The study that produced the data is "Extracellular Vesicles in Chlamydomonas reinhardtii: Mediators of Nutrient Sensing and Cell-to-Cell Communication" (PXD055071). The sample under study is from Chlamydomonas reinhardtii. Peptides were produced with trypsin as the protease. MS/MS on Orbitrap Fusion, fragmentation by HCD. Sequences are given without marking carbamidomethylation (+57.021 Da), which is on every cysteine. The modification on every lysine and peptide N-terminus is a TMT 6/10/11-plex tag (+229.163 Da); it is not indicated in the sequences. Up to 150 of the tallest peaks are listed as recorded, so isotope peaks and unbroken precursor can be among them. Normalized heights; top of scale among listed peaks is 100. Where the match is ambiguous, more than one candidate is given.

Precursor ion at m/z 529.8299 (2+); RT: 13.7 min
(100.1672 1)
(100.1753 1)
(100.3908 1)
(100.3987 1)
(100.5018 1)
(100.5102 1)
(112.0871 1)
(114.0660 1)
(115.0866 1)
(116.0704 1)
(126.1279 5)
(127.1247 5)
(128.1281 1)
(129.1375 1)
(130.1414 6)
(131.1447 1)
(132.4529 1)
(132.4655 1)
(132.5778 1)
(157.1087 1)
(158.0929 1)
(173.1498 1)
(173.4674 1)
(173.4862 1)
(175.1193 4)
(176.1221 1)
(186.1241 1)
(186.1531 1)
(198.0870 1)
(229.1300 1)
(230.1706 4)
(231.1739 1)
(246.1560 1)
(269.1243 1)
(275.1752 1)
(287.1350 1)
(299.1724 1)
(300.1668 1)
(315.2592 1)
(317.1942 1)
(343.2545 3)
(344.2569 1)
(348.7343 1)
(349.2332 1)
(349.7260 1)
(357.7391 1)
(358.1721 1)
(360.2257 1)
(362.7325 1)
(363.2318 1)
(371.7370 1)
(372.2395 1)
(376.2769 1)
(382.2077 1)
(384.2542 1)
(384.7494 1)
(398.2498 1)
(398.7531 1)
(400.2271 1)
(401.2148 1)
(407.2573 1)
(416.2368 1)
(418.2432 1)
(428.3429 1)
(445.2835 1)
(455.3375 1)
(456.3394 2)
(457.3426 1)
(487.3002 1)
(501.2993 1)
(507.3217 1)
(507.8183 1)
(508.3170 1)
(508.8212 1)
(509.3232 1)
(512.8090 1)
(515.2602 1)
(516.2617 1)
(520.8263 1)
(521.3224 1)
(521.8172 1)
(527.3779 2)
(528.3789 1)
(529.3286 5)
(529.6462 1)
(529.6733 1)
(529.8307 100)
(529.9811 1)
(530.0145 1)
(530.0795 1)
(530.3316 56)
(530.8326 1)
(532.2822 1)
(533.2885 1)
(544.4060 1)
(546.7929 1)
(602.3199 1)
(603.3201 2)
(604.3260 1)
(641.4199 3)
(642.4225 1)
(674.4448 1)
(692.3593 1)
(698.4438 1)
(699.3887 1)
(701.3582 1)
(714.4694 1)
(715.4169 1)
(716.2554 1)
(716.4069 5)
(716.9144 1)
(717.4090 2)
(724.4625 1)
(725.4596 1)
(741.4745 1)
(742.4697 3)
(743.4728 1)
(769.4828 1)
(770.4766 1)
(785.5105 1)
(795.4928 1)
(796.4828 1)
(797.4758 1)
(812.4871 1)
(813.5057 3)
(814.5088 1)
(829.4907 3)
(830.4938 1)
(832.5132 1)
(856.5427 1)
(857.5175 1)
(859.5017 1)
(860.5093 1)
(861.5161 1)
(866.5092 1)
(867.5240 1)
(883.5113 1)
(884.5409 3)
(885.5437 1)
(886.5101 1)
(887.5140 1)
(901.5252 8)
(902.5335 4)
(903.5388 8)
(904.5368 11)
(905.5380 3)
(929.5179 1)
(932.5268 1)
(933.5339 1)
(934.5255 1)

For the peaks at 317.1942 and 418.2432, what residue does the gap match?
Between the peaks lies a gap of 101.0490, matching threonine (T), for which the residue mass is 101.0477.

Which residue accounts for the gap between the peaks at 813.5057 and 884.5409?
The residue mass of alanine (A) is 71.0371, which matches the gap of 71.0352.

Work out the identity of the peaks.
m/z 175.1193: y1 +R
m/z 246.1560: y2 +A
m/z 317.1942: y3 +A
m/z 418.2432: y4 +T
m/z 532.2822: y5 +N
m/z 603.3201: y6 +A
m/z 716.4069: y7 +L
m/z 343.2545: b1 +L
m/z 456.3394: b2 +L
m/z 527.3779: b3 +A
m/z 641.4199: b4 +N
m/z 742.4697: b5 +T
m/z 813.5057: b6 +A
m/z 884.5409: b7 +A
m/z 157.1087: y1-18
m/z 158.0929: y1-17
m/z 229.1300: y2-17
m/z 300.1668: y3-17
m/z 400.2271: y4-18
m/z 401.2148: y4-17
m/z 515.2602: y5-17
m/z 724.4625: b5-18
m/z 795.4928: b6-18
m/z 796.4828: b6-17
m/z 867.5240: b7-17
m/z 315.2592: a1
m/z 428.3429: a2
m/z 714.4694: a5
m/z 785.5105: a6
m/z 856.5427: a7
m/z 520.8263: prec-18^2+
m/z 521.3224: prec-17^2+
m/z 529.8307: prec^2+
m/z 269.1243: ANT-18 internal
m/z 287.1350: ANT internal
m/z 299.1724: LAN internal
m/z 358.1721: ANTA internal
m/z 112.0871: Imm-R-17
m/z 230.1706: cleaved tag
m/z 126.1279: tag reporter
m/z 127.1247: tag reporter
m/z 128.1281: tag reporter
m/z 129.1375: tag reporter
m/z 130.1414: tag reporter
m/z 131.1447: tag reporter
m/z 176.1221: y1 M+1
m/z 231.1739: cleaved tag M+1
m/z 344.2569: b1 M+1
m/z 457.3426: b2 M+1
m/z 516.2617: y5-17 M+1
m/z 528.3789: b3 M+1
m/z 533.2885: y5 M+1
m/z 604.3260: y6 M+1
m/z 642.4225: b4 M+1
m/z 717.4090: y7 M+1
m/z 725.4596: b5-18 M+1
m/z 743.4728: b5 M+1
m/z 814.5088: b6 M+1
m/z 885.5437: b7 M+1

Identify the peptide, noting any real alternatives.
- LLANTAAR	99%

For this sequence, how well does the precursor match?
Error in ppm: +0.5 (calculated m/z 529.8296).

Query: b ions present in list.
b1, b2, b3, b4, b5, b6 and b7.

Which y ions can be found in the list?
y1, y2, y3, y4, y5, y6 and y7.

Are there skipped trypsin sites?
None were missed.